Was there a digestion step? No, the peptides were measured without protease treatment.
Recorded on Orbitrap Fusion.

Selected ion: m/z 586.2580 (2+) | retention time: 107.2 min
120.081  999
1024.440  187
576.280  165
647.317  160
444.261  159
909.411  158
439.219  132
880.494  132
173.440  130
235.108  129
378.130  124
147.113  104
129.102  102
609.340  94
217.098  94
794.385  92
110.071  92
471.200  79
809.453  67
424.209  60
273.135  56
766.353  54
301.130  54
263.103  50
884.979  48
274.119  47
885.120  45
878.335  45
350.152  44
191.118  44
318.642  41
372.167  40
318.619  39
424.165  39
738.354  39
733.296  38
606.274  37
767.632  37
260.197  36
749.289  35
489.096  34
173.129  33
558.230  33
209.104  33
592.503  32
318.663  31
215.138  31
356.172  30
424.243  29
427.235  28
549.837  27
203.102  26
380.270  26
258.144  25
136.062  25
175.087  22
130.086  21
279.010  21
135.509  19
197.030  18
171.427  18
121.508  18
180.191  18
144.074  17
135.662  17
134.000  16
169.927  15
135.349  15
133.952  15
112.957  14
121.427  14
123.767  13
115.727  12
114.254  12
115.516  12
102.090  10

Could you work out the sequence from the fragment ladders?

For precursor m/z 586.2580 and charge 2+: neutral mass 1170.501 Da.

y ions, from the C-terminus, starting at water plus a proton (19.018):
y1 147.113: +128.095 = K
y3 439.219: +292.106 = a gap that may be E + Y (this step gives no order)
y4 576.280: +137.061 = H
y5 647.317: +71.037 = A
y6 794.385: +147.068 = F
y7 909.411: +115.026 = D
y8 1024.440: +115.029 = D
Last y -> MH+ (whole peptide): 147.07 = F

Series: b; read from: N-terminus; start: a proton (1.007):
b2 263.103: +262.096 = a gap that may be D + F, or M + M (this step gives no order)
b3 378.130: +115.027 = D
b? 733.296: +355.166 = residues left unassigned
The whole peptide (MH+ - H2O) lies 420.20 above the last b ion, matching residues left unassigned

These steps get as far as FDDFAH[292.106]K, leaving the gaps open.

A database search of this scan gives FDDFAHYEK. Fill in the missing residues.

YE weighs 292.106, for the gap of 292.106.
Whole peptide: calculated 1170.498 Da, measured 1170.501.

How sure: 0.99
Fragment matches: y1 (147.11), y3 (439.22), y4 (576.28), y5 (647.32), y6 (794.39), y7 (909.41), y8 (1024.44), b2 (263.10), b3 (378.13), b6 (733.30), y1-H2O (129.10), y1-NH3 (130.09), y2-H2O (258.14), a2 (235.11), internal AH (209.10), internal HY-CO (273.14), internal HY (301.13), internal FAH (356.17), internal AHY (372.17), internal DFAH (471.20), imm(H) (110.07), imm(F) (120.08)